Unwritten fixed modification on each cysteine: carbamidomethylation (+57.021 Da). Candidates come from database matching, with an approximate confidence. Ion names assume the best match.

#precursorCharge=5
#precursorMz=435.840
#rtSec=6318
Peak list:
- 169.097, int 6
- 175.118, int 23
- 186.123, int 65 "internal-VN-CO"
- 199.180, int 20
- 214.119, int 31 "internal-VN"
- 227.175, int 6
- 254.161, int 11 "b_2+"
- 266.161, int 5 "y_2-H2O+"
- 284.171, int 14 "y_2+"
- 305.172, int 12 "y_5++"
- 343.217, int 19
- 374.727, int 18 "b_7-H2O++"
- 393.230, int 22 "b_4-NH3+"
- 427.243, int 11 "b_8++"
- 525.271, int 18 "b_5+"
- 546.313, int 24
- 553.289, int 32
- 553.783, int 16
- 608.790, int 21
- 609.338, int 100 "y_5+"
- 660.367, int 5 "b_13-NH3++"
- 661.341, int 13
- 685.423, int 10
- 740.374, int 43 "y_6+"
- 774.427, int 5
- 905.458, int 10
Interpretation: RPVGDKLSVNGVNVMPEVHK
Confidence: 0.90
Elemental formula: C94H159N29O28S | Calculated mass: 2174.1630 Da | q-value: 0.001 | Measured neutral mass: 2174.164 Da | Order taken from the database: R1-P2, V3-D5, K6-S8, V9-V14, P16-V18, H19-K20
Probably mixed in: AQAEMLDWRGK (3+), giving y_4+ 546.313, y_5+ 661.341, y_6+ 774.427, y_7+ 905.458

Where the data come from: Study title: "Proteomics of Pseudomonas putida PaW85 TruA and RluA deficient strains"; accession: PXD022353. Origin (species): Pseudomonas putida KT2440. Sample conditions: strain: PaW85 (KT2440 isogenic); material: whole cells; genotype: rluA deletion; medium: M9 glucose + casamino acids; time: mid-log phase. Digestion protease: trypsin. Mass spectrometer used: LTQ Orbitrap XL.